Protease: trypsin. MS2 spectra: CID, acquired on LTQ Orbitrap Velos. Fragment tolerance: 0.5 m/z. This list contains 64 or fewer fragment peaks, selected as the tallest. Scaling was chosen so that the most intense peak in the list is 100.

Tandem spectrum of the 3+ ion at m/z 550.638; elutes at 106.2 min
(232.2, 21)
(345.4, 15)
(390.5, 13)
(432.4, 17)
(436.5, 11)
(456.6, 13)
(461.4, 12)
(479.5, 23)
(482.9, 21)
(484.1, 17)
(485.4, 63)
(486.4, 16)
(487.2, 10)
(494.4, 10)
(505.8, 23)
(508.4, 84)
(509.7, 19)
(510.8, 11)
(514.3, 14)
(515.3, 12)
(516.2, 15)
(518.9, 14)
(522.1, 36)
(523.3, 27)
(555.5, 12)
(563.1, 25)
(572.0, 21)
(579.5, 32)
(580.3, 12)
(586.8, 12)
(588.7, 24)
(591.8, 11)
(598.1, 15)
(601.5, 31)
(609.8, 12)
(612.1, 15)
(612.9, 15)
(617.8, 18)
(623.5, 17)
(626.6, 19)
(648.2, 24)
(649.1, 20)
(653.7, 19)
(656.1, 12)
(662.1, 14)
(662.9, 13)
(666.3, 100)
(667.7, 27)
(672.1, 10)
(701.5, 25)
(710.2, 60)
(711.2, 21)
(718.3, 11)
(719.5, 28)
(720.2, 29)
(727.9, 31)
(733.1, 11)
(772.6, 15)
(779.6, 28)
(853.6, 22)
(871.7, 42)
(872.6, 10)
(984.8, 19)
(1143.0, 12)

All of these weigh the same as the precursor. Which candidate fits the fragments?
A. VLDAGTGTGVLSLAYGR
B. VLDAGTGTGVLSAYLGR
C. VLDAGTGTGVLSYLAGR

Answer: B (VLDAGTGTGVLSAYLGR). b and y ions matched in the spectrum: 14 for A, 17 for B and 14 for C.

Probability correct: 90%
Marked peaks: 232.2 y2; 345.4 y3; 390.5 y7^2+; 436.5 b10^2+; 508.4 y4; 518.9 y10^2+; 563.1 b13-18^2+; 572.0 b13^2+; 579.5 y5; 580.3 y5 iso1; 598.1 y12^2+; 626.6 y13^2+; 662.1 y14^2+; 666.3 y6; 710.2 b15^2+; 719.5 y15^2+; 772.6 b9; 779.6 y7; 871.7 b10; 872.6 b10 iso1; 984.8 b11